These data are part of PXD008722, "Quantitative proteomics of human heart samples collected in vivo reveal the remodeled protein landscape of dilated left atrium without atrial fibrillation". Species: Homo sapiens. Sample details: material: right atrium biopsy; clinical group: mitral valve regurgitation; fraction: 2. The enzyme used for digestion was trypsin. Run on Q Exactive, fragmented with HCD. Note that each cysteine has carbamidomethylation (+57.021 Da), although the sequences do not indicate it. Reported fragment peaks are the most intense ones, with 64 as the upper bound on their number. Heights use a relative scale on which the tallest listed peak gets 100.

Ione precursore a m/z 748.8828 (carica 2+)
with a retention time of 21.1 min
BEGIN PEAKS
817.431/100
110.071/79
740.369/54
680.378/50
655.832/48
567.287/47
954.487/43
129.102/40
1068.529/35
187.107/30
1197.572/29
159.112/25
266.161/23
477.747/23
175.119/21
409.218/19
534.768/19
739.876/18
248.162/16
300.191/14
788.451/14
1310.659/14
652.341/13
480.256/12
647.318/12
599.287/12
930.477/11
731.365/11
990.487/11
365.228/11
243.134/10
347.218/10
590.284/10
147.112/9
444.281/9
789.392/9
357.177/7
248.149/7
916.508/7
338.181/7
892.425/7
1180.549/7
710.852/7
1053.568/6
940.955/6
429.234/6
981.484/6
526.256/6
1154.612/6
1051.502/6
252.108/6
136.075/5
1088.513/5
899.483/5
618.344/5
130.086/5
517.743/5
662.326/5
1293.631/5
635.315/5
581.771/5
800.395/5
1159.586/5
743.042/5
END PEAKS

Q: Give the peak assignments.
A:
175.119  y1 +R
338.181  y2 +Y
409.218  y3 +A
480.256  y4 +A
567.287  y5 +S
817.431  y7 +HL
954.487  y8 +H
477.747  y8++
1068.529  y9 +N
534.768  y9++
1197.572  y10 +E
599.287  y10++
1310.659  y11 +L
655.832  y11++
187.107  b2 +SV
300.191  b3 +L
429.234  b4 +E
930.477  b8
1159.586  b11 +SAA
1051.502  y9-NH3
1180.549  y10-NH3
590.284  y10-H2O++
1293.631  y11-NH3
647.318  y11-NH3++
662.326  b6-H2O
159.112  a2
739.876  precursor-H2O++
740.369  precursor-NH3++
243.134  LE internal
252.108  NH internal
357.177  LEN internal
110.071  immonium H
136.075  immonium Y

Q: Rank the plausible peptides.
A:
  SVLENHHLSAAYR 0.99

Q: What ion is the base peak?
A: m/z 817.431 is due to y7, that is, the last 7 residues (HLSAAYR), charge 1+.

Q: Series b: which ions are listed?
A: b2, b3, b4, b8 and b11.

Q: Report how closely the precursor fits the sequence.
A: Against the calculated m/z of 748.8839, the error is -1.4 ppm.